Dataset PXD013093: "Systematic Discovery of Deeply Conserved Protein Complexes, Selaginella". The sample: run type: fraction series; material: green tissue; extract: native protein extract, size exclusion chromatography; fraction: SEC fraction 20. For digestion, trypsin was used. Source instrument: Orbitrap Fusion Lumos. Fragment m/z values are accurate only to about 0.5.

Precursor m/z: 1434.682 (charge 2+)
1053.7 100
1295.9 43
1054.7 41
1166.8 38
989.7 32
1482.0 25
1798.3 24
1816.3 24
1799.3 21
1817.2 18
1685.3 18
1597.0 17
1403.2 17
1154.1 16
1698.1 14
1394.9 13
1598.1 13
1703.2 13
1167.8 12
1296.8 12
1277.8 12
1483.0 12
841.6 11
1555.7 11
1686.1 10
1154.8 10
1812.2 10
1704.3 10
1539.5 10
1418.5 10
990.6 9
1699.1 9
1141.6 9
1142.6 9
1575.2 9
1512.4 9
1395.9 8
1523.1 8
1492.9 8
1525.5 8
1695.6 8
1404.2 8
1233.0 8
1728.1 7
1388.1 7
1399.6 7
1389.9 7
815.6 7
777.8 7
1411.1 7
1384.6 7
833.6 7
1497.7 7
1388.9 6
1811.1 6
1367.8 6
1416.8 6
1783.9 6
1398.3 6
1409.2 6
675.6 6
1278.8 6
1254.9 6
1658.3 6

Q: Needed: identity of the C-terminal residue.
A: The residue is arginine (R).

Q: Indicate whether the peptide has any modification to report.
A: Yes, the peptide is modified: oxidation on M24.

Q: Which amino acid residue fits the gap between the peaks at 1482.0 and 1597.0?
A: Subtraction gives 115.0, which matches the residue mass of aspartate (D) (115.0).

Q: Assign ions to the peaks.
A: y7 at 841.6 | y9 at 1053.7 | y10 at 1166.8 | y11 at 1295.9 | y12 at 1394.9 | y13 at 1482.0 | y14 at 1597.0 | y15 at 1698.1 | y16 at 1811.1 | b6 at 675.6 | b8 at 833.6 | b13 at 1388.1 | b16 at 1703.2 | y11-H2O at 1277.8 | b8-H2O at 815.6 | b11-NH3 at 1154.8 | b12-H2O at 1254.9 | y9 isotope at 1054.7 | y10 isotope at 1167.8 | y11 isotope at 1296.8 | b13 isotope at 1388.9 | y12 isotope at 1395.9 | y13 isotope at 1483.0 | y14 isotope at 1598.1 | y15 isotope at 1699.1 | b16 isotope at 1704.3

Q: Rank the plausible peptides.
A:
  FEEGVIGTPQLTDSVELPDTVDFM[Oxidation]GR | firm, 99%

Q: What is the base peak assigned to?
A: At m/z 1053.7 the ion is y9, which denotes the last 9 residues (PDTVDFMGR), charge 1+.

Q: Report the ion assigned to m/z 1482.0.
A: The signal at m/z 1482.0 is annotated y13: the last 13 residues (SVELPDTVDFMGR), charge 1+.